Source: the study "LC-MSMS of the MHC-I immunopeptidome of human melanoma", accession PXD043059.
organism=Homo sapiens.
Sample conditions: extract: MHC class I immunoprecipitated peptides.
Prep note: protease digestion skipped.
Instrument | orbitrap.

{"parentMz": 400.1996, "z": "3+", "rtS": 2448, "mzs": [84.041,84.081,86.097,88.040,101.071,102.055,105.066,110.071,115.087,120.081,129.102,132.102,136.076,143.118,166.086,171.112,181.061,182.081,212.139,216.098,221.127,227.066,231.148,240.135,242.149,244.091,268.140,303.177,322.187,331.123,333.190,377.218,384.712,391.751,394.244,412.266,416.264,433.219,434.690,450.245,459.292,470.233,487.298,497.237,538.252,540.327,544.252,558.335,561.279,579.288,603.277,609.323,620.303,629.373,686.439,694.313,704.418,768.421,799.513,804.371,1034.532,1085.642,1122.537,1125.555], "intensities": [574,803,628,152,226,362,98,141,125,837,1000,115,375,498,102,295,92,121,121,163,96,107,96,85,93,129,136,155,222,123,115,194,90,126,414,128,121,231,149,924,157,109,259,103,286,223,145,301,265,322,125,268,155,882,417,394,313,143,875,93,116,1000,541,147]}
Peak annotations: {"K-NH3 immonium": 84.08, "D immonium": 88.04, "Q immonium": 101.07, "E immonium": 102.06, "F immonium": 120.08, "y1": 166.09, "b2-H2O": 212.14, "y2": 322.19, "b3": 377.22, "y3-NH3": 433.22, "y3": 450.25, "y4-H2O": 561.28, "y4": 579.29, "b5-NH3": 603.28, "b5": 620.30, "y5": 694.31, "y6-H2O": 804.37}
Match: KTFQDEQRF (prob. 99%)
Chemical formula: C53H79N15O17 | Precursor error: -0.7 ppm | Explained intensity: 30% | Bonds covered: 6 of 8 | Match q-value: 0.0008 | Order not shown by the fragments: K1-F3